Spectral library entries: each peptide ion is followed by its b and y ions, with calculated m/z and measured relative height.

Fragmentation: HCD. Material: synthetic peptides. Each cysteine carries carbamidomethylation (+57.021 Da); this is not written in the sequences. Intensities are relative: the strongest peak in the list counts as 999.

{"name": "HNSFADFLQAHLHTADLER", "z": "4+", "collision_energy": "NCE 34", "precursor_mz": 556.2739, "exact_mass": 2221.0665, "msms": {"175.12": [361, "y1"], "209.13": [157, "y3^2"], "243.61": [21, "b4^2"], "252.11": [365, "b2"], "279.13": [29, "b5^2"], "304.16": [33, "y2"], "339.14": [156, "b3"], "410.17": [38, "b7^2"], "417.25": [366, "y3"], "421.21": [46, "y7^2"], "477.75": [25, "y8^2"], "486.21": [258, "b4"], "532.27": [170, "y4"], "546.28": [239, "y9^2"], "557.25": [368, "b5"], "564.27": [21, "b15^3"], "581.80": [250, "y10^2"], "603.31": [209, "y5"], "634.79": [38, "b11^2"], "645.83": [170, "y11^2"], "672.27": [999, "b6"], "702.37": [284, "y12^2"], "704.36": [400, "y6"], "775.91": [72, "y13^2"], "819.34": [462, "b7"], "833.42": [34, "y14^2"], "841.42": [752, "y7"], "868.94": [40, "y15^2"], "932.43": [62, "b8"], "954.50": [370, "y8"], "1091.56": [130, "y9"], "1131.52": [28, "b10"], "1162.60": [65, "y10"]}}

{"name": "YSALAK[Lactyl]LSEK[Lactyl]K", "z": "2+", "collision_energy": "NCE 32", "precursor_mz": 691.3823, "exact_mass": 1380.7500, "msms": {"147.11": [246, "y1"], "251.10": [381, "b2"], "322.14": [578, "b3"], "338.70": [3, "y5^2"], "347.23": [531, "y2"], "435.22": [115, "b4"], "438.76": [69, "y6^2"], "474.27": [62, "y7^2"], "476.27": [181, "y3"], "506.26": [73, "b5"], "518.27": [8, "b9^2"], "530.82": [57, "y8^2"], "563.30": [703, "y4"], "609.85": [1, "y10^2"], "618.33": [48, "b10^2"], "676.39": [678, "y5"], "706.38": [94, "b6"], "819.46": [20, "b7"], "876.50": [657, "y6"], "906.49": [3, "b8"], "947.54": [999, "y7"], "1035.54": [3, "b9"], "1060.62": [382, "y8"], "1131.66": [289, "y9"], "1218.69": [178, "y10"], "1235.65": [8, "b10"]}}

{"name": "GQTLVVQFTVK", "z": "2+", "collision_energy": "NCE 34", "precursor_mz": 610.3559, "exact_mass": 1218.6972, "msms": {"147.11": [156, "y1"], "186.09": [689, "b2"], "246.18": [111, "y2"], "287.14": [415, "b3"], "347.23": [243, "y3"], "400.22": [59, "b4"], "494.30": [347, "y4"], "499.29": [27, "b5"], "622.36": [327, "y5"], "721.42": [999, "y6"], "820.49": [978, "y7"], "873.48": [13, "b8"], "933.58": [340, "y8"], "1034.62": [493, "y9"]}}

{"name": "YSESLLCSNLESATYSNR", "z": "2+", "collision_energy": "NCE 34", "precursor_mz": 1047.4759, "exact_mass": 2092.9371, "msms": {"175.12": [140, "y1"], "251.10": [138, "b2"], "289.16": [45, "y2"], "376.19": [116, "y3"], "380.15": [40, "b3"], "467.18": [75, "b4"], "539.26": [140, "y4"], "640.30": [184, "y5"], "711.34": [138, "y6"], "798.37": [399, "y7"], "927.42": [298, "y8"], "1040.50": [200, "y9"], "1154.54": [223, "y10"], "1241.58": [574, "y11"], "1401.61": [999, "y12"], "1514.69": [482, "y13"], "1627.77": [76, "y14"], "1714.81": [67, "y15"]}}

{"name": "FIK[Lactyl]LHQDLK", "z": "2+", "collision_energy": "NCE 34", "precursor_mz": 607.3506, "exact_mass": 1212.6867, "msms": {"147.11": [999, "y1"], "260.20": [587, "y2"], "261.16": [236, "b2"], "375.22": [92, "y3"], "461.28": [527, "b3"], "477.27": [136, "y7^2"], "503.28": [221, "y4"], "533.82": [134, "y8^2"], "640.34": [355, "y5"], "753.43": [444, "y6"], "953.54": [683, "y7"], "1066.63": [105, "y8"]}}

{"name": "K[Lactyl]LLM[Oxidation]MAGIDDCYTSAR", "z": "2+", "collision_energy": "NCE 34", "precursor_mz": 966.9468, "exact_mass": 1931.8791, "msms": {"175.12": [726, "y1"], "246.16": [105, "y2"], "314.21": [723, "b2"], "333.19": [149, "y3"], "427.29": [999, "b3"], "434.24": [152, "y4"], "574.33": [197, "b4"], "597.30": [102, "y5"], "946.51": [382, "b8"], "1157.49": [149, "y10"]}}